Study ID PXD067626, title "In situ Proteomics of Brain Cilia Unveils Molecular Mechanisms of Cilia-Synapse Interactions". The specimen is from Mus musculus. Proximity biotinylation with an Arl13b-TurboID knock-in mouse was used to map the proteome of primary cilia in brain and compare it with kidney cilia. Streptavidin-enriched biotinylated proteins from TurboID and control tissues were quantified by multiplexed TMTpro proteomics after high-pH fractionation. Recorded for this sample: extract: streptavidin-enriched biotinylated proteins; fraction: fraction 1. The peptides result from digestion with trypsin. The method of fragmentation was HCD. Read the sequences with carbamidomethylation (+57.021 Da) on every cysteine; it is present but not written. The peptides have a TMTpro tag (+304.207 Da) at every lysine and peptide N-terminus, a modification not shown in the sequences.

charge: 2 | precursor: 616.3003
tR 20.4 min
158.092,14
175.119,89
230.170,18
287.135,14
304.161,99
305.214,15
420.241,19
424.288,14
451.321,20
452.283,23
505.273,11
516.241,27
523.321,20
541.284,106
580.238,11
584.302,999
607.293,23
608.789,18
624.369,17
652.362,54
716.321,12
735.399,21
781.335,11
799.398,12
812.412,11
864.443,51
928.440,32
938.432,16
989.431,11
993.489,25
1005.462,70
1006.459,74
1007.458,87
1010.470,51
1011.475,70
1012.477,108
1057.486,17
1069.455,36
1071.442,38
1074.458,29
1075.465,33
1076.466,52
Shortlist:
* FAEM(+15.99)EER - firm
Modified residues: oxidation on M4
Elemental formula: C46[13C]7H83N11[15N]2O18S
Intensity explained: 64%
Bonds covered: 6 of 6
From protein: Chromodomain-helicase-DNA-binding protein 4 (Chd4, Q6PDQ2)
Residues: 598-604
Taxon: Mus musculus
Neutral mass: 1230.586 Da
Stretches of unproven order: none
Peak labels:
175.119  y1
304.161  y2
580.238  y4
452.283  b1
523.321  b2
652.362  b3
799.398  b4
928.440  b5
1057.486  b6
158.092  y1-NH3
287.135  y2-NH3
516.241  y4-CH4SO
716.321  y6-CH4SO
735.399  b4-CH4SO
864.443  b5-CH4SO
993.489  b6-CH4SO
424.288  a1
624.369  a3
584.302  p-CH4SO²⁺
607.293  p-H2O²⁺
305.214  tag ion